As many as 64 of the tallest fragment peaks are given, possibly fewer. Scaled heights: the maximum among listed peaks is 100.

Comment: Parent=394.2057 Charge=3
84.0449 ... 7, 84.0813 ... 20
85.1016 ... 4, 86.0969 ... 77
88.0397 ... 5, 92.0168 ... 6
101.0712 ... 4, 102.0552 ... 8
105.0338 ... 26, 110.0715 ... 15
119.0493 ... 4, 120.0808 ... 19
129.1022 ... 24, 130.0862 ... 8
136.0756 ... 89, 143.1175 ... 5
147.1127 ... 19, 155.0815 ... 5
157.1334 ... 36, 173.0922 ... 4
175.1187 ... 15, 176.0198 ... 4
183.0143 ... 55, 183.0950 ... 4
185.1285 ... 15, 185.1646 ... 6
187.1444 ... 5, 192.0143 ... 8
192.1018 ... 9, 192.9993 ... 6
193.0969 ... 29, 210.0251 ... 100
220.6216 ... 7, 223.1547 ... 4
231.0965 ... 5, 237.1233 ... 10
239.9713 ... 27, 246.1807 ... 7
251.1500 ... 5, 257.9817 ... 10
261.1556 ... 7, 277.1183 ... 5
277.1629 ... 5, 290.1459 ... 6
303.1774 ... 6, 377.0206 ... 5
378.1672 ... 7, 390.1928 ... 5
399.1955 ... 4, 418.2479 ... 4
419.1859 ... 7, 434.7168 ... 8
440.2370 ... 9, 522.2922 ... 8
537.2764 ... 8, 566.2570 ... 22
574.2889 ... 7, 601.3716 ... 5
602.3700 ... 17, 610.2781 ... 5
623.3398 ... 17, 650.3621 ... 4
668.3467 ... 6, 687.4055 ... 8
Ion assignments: 175.1187 y(1), 303.1774 y(2), 440.2370 y(3), 220.6216 y(3)++, 277.1629 y(4)++, 668.3467 y(5), 399.1955 y(6)++, 434.7168 y(7)++, 290.1459 y(7)+++, 390.1928 y(6)-H2O++, 610.2781 b(6)-H2O, 101.0712 a(1), 84.0449 imm E-H2O, 86.0969 imm L/I, 88.0397 imm D, 102.0552 imm E, 110.0715 imm H
Best match: QALAEDLHQR
Probability correct: 0.99
Other candidates: -
Modifications: none; Molecular formula: C49H81N17O17; Mass error: -3.7 ppm; Backbone bonds with an ion: 7 of 9; Neutral mass: 1179.595 Da; Order taken from the database: Q1-L3

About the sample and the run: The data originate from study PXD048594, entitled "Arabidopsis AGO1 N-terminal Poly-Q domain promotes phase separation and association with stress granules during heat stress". The biological material was derived from Arabidopsis thaliana. Conditions of this sample: material: seedlings, GFP immunoprecipitate. Proteolysis: trypsin. Spectra were acquired on Q Exactive Plus.